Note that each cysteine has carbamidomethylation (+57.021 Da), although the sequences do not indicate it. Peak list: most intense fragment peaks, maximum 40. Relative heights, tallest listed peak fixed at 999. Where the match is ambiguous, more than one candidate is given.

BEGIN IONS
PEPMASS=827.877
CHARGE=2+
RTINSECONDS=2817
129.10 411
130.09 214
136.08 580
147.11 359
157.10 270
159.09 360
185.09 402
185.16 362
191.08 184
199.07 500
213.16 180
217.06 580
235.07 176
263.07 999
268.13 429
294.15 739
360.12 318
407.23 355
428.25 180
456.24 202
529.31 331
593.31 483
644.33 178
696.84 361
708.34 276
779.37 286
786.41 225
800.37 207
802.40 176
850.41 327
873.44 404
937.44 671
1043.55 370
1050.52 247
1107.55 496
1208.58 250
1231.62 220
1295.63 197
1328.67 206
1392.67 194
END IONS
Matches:
  M(+15.99)DPSTGLSAADWLM(+15.99)K 0.99
Mods: oxidation on M1 and oxidation on M14 | Explained intensity: 75%
Assignments: 263.07 b2, 294.15 y2, 937.44 y8, 199.07 b2-CH4SO, 1107.55 y10, 593.31 y4, 129.10 y1-H2O, 873.44 y8-CH4SO, 185.09 internal PS, 1043.55 y10-CH4SO, 696.84 y13^2+, 159.09 imm W, 147.11 y1, 407.23 y3, 529.31 y4-CH4SO, 850.41 y7, 360.12 b3, 779.37 y6, 708.34 y5, 157.10 internal PS-CO, 1208.58 y11, 1050.52 y9, 786.41 y7-CH4SO, 130.09 y1-NH3, 456.24 internal PSTGL, 1295.63 y12, 1392.67 y13, 235.07 a2

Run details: enzyme=trypsin. MS2 spectra: HCD, acquired on Q Exactive.